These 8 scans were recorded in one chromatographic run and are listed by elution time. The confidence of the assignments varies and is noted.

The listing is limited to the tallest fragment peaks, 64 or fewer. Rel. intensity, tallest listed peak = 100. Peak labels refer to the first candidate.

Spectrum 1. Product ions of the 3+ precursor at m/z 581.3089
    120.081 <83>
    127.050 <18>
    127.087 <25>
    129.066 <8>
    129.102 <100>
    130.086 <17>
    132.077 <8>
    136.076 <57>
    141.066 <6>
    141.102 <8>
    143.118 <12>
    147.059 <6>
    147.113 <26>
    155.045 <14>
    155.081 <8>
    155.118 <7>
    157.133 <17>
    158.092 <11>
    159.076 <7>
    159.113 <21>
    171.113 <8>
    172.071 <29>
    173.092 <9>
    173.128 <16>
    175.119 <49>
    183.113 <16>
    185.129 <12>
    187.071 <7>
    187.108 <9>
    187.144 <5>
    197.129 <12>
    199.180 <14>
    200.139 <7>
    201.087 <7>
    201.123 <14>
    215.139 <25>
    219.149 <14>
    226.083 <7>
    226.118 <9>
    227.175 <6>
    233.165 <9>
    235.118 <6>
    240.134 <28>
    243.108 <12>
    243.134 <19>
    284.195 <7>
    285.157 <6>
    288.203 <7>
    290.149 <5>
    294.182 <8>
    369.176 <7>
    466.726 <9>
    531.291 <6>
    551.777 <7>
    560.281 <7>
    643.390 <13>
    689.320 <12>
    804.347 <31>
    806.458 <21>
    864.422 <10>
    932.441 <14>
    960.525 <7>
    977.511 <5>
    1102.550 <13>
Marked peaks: y1 +R 175.12 | y4 +QQE 560.28 | y5 +E 689.32 | y6 +N(deam) 804.35 | y7 +K 932.44 | y7^2+ 466.73 | y9 +GL 1102.55 | y9^2+ 551.78 | b2 +GN 172.07 | b3 +L 285.16 | y1-NH3 158.09 | b2-NH3 155.05 | int. LLG 284.20
Peptide: GNLELLGLKN(deam)EQQER
Confidence: 98%
Modifications: deamidation on N10 | Calculated monoisotopic mass: 1740.9006 Da | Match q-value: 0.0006

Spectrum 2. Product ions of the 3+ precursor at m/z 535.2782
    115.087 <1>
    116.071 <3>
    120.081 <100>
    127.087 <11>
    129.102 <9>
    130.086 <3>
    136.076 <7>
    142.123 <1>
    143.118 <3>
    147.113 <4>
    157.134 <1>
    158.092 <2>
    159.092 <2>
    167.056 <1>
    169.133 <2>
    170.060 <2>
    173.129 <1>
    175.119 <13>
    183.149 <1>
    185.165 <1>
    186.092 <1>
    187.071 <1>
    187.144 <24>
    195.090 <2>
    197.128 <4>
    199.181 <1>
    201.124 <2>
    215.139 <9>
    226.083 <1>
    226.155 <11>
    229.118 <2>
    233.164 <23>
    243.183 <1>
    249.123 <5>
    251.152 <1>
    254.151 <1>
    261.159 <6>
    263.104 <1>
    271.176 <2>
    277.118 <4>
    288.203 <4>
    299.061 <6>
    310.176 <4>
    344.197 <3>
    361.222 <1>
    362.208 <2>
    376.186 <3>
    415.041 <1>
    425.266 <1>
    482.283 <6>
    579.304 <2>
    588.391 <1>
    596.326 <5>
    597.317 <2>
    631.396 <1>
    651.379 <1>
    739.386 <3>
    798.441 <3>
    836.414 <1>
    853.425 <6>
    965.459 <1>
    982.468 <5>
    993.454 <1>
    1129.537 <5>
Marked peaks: y1 +R 175.12 | y2 +I 288.20 | y3 +H 425.27 | y4 +G 482.28 | y5 +N 596.33 | y6 +E(me) 739.39 | y7 +N 853.43 | y8 +E 982.47 | y9 +F 1129.54 | b2 +FL 261.16 | b3 +T 362.21 | y1-NH3 158.09 | y2-NH3 271.18 | y5-NH3 579.30 | b3-H2O 344.20 | a2 233.16 | int. LT-CO 187.14 | int. LT-H2O 197.13 | int. LT 215.14 | int. FE-CO 249.12 | int. HI 251.15 | int. FE 277.12 | Imm-F 120.08
Peptide: FLTLFENE(me)NGHIR
Confidence: 90%
Modifications: methylation on E8 | Calculated monoisotopic mass: 1602.8154 Da | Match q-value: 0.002

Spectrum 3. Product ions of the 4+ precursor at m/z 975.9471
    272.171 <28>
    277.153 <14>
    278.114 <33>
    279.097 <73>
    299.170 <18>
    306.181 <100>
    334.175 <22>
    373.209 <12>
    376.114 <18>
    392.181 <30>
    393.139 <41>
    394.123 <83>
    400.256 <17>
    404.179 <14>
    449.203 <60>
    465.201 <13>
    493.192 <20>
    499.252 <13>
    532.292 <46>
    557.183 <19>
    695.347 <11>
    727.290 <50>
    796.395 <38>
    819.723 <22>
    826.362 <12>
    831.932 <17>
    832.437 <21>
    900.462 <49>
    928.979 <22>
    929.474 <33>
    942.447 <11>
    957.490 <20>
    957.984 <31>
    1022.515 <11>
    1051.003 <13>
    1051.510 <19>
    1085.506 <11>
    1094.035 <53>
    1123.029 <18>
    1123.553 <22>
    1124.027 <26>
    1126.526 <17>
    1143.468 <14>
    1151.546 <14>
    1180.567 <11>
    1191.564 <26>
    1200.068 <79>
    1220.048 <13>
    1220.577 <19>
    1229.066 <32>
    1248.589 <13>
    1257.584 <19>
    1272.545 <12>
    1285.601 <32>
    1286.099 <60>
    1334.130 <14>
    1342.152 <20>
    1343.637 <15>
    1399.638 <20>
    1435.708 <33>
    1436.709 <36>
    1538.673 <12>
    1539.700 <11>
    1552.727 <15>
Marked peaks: y2 +PR 272.17 | y4 +PY 532.29 | y5 +Y 695.35 | y6 +T 796.40 | y10 1126.53 | y13 +PVL 1435.71 | y15^2+ +AR 831.93 | y16^2+ +H 900.46 | y17^2+ +N 957.49 | y20^2+ +SGE 1094.04 | y21^2+ +D 1151.55 | y22^2+ +P 1200.07 | y24^2+ +GN 1285.60 | y25^2+ +L 1342.15 | b2 +(cam)-IY 334.18 | b3 +D 449.20 | b5 +YD 727.29 | b6 +V 826.36 | y20-NH3^2+ 1085.51 | y22-NH3^2+ 1191.56 | y23-NH3^2+ 1248.59 | a2 306.18 | int. YN 278.11 | int. YD 279.10 | int. YND 393.14 | int. DYD 394.12 | int. DYDV 493.19 | int. YDYD 557.18 | y15^2+ iso1 832.44 | y17^2+ iso1 957.98 | y24^2+ iso1 1286.10 | y13 iso1 1436.71
Peptide: (cam)-IYDYDVYNDLGNPDSGENHARPVLGGSETYPYPR
Confidence: 70%

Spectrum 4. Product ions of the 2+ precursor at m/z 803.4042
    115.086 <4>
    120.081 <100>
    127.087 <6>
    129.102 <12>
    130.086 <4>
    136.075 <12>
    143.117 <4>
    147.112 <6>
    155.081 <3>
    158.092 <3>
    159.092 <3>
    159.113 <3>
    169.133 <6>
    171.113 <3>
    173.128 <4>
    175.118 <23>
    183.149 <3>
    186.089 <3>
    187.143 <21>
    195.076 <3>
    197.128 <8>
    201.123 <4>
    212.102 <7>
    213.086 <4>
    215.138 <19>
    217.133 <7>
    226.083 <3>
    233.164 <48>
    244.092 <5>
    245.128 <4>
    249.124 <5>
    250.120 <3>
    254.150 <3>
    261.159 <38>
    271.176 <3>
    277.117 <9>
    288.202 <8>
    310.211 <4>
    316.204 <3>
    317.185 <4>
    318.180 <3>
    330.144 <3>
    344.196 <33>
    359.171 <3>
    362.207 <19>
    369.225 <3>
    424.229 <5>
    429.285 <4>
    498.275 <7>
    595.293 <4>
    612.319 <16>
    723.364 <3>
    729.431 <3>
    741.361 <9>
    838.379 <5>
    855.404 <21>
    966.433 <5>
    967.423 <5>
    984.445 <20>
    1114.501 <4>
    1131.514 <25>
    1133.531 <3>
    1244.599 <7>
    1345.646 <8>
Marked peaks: y1 +R 175.12 | y2 +I 288.20 | y4 +GH(ox) 498.28 | y5 +N 612.32 | y6 +E 741.36 | y7 +N 855.40 | y8 +E 984.45 | y9 +F 1131.51 | y10 +L 1244.60 | y11 +T 1345.65 | b2 +FL 261.16 | b3 +T 362.21 | y1-NH3 158.09 | y2-NH3 271.18 | y3-NH3 424.23 | y5-NH3 595.29 | y7-NH3 838.38 | y8-H2O 966.43 | y8-NH3 967.42 | b3-H2O 344.20 | a2 233.16 | int. LT-CO 187.14 | int. LT-H2O 197.13 | int. LT 215.14 | int. EN-H2O 226.08 | int. EN 244.09 | int. FE-CO 249.12 | int. FE 277.12 | Imm-F 120.08
Peptide: FLTLFENENGH(ox)IR
Confidence: 75%

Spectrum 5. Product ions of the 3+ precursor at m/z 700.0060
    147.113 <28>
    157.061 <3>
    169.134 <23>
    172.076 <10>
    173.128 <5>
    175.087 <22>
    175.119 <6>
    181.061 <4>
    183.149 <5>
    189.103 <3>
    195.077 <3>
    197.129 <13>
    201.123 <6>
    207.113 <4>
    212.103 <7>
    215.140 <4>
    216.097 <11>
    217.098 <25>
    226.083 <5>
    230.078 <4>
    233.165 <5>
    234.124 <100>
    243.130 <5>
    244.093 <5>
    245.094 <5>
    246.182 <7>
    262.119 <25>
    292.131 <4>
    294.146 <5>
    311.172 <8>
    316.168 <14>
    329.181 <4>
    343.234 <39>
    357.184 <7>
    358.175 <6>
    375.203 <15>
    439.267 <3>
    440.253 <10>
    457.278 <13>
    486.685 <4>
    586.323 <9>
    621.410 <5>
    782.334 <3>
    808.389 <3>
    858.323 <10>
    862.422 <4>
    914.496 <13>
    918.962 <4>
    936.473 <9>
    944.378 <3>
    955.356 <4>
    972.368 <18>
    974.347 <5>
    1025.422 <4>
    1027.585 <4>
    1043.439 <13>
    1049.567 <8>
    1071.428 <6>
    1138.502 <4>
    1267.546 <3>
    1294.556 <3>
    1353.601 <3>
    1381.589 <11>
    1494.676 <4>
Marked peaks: y1 +K 147.11 | y2 +V 246.18 | y3 +P 343.23 | y4 +N 457.28 | y5 +E 586.32 | y8 +SQI 914.50 | y9 +I 1027.59 | b2 +NF 262.12 | b3 +L 375.20 | b8 858.32 | b9 +N 972.37 | b10 +V 1071.43 | y4-H2O 439.27 | y4-NH3 440.25 | b2-NH3 245.09 | b3-NH3 358.18 | b14-H2O 1494.68 | a2 234.12 | a9 944.38 | a10 1043.44 | int. PV-CO 169.13 | int. LS-CO 173.13 | int. PV 197.13 | int. LS 201.12 | int. NP 212.10 | int. SQ 216.10 | int. EN-H2O 226.08 | int. DN 230.08 | int. EN 244.09 | int. NPV 311.17 | int. ISQ 329.18
Peptide: NFLSGSDDNVISQIENPVK and a sodium ion in place of a proton (+21.982 Da), position not fixed by the fragments
Confidence: 90%

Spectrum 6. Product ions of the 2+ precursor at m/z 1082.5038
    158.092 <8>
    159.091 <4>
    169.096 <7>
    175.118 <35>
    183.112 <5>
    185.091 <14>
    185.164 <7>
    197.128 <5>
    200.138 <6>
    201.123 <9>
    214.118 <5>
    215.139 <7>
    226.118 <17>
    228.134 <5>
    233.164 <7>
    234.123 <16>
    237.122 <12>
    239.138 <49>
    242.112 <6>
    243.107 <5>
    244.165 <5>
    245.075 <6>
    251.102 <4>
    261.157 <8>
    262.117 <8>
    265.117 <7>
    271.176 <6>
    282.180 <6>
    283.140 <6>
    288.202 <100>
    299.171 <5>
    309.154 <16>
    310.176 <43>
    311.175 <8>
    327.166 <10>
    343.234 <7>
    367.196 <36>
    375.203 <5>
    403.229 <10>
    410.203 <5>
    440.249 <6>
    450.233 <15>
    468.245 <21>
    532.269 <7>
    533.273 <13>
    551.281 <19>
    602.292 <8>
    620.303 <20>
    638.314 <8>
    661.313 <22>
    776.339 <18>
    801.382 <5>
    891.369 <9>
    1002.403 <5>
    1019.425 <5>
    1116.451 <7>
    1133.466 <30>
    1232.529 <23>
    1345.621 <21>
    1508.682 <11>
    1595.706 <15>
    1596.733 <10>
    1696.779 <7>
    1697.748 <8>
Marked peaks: y1 +R 175.12 | y2 +L 288.20 | y3 +D 403.23 | y4 +E 532.27 | y5 +E 661.31 | y6 +D 776.34 | y7 +D 891.37 | y8 +Q 1019.43 | y9 +N 1133.47 | y10 +V 1232.53 | y11 +L 1345.62 | y12 +Y 1508.68 | y13 +S 1595.71 | b2 +(fo)-IP 239.14 | b3 +A 310.18 | b4 +G 367.20 | b5 +T 468.25 | y1-NH3 158.09 | y2-NH3 271.18 | y8-NH3 1002.40 | y9-NH3 1116.45 | b5-H2O 450.23 | b6-H2O 551.28 | b7-H2O 638.31 | b8-H2O 801.38 | a3 282.18 | a5 440.25 | int. PA 169.10 | int. VN 214.12 | int. PAG 226.12 | int. NQ 243.11 | int. DE 245.08 | int. SY 251.10 | int. PAGT 327.17
Peptide: (fo)-IPAGTTSYLVNQDDEEDLR
Confidence: 45%
Also possible: (fo)-LPAGTTSYLVNQDDEEDLR (prob. 45%)
The sequence fits with Ile and with Leu.

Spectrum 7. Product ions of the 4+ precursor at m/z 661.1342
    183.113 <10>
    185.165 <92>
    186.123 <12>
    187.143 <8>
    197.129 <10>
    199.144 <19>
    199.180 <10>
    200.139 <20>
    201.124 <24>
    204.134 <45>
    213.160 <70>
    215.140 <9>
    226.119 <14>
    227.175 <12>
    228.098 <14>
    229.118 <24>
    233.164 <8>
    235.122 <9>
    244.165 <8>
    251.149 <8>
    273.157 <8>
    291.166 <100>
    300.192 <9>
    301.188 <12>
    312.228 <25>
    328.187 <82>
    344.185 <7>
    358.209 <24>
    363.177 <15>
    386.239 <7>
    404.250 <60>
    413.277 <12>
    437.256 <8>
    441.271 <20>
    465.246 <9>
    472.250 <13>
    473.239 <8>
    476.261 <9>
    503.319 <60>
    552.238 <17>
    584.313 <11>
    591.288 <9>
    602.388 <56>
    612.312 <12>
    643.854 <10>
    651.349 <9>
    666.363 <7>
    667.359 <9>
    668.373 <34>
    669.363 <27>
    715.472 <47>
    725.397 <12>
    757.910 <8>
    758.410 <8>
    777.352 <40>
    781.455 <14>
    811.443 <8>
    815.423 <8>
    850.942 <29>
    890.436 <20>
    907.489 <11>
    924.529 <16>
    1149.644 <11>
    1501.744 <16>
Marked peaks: y2 +GK 204.13 | y3 +S 291.17 | y4 +L 404.25 | y5 +V 503.32 | y6 +V 602.39 | y7 +L 715.47 | b2 +AK 200.14 | b7 811.44 | b8 +L 924.53 | b10 +PQ 1149.64 | b11^2+ +H 643.85 | b13^2+ +ID 757.91 | b15^2+ +AD 850.94 | b16^2+ +L 907.49 | y2-H2O 186.12 | y3-H2O 273.16 | y4-H2O 386.24 | b2-NH3 183.11 | int. VLS 300.19 | int. LVV 312.23 | int. PQH 363.18 | int. PH(ox)TI 465.25 | int. LPQH 476.26 | int. PQHID 591.29 | int. PH(ox)TIF 612.31 | int. PH(ox)TIFL 725.40 | b13^2+ iso1 758.41
Peptide: AKPH(ox)TIFLPQHIDADLILVVLSGK
Confidence: 35%
Also possible: AKP(ox)HTIFLPQHIDADLILVVLSGK (prob. 35%)
These differ only in where the modification sits.

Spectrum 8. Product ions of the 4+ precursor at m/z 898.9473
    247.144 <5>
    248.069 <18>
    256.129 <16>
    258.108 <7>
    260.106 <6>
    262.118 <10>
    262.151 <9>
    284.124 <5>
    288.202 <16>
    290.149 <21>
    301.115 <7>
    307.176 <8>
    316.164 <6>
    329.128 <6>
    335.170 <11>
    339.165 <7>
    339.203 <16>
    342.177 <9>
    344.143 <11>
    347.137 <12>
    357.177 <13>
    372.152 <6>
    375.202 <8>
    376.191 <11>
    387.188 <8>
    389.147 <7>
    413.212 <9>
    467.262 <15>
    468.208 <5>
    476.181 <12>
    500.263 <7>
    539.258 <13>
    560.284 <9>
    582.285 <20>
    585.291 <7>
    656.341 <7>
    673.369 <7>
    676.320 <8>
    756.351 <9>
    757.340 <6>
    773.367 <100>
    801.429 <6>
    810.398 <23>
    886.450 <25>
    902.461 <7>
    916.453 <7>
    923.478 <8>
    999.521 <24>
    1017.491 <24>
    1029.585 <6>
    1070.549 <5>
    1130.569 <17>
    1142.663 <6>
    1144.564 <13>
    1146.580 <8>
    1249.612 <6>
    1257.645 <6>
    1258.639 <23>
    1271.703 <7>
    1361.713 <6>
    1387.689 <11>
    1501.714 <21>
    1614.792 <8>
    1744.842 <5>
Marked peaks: y2 +SR 262.15 | y3 +N 376.19 | y4 +Y 539.26 | y5 +H 676.32 | y6 +P 773.37 | y6^2+ 387.19 | y7 +L 886.45 | y8 +M 1017.49 | y9 +L 1130.57 | y11 +GA 1258.64 | y12 +E 1387.69 | y13 +N 1501.71 | y14 +I 1614.79 | b2 +(carb)-KY 335.17 | b4 +PQ 560.28 | b5 +L 673.37 | b6 +Q 801.43 | b7 +D 916.45 | b9 +LD 1144.56 | b10 +L 1257.65 | y6-NH3 756.35 | b5-NH3 656.34 | a2 307.18 | int. FV 247.14 | int. SC(cam) 248.07 | int. EGA 258.11 | int. C(cam)V 260.11 | int. NEG 301.12 | int. VSC(cam)-H2O 329.13 | int. PQL 339.20 | int. DLD 344.14 | int. VSC(cam) 347.14 | int. LQD 357.18 | int. NEGA 372.15 | int. C(cam)VE 389.15 | int. PQLQ 467.26 | int. SC(cam)VE 476.18 | int. PQLQD 582.29
Peptide: (carb)-KYPQLQDLDLFVSC(cam)VEINEGALMLPHYNSR
Confidence: 55%
Also possible: K(carb)YPQLQDLDLFVSC(cam)VEINEGALMLPHYNSR (prob. 35%)
These differ only in where the modification sits.

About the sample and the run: For digestion, trypsin was used. Fragmentation by HCD.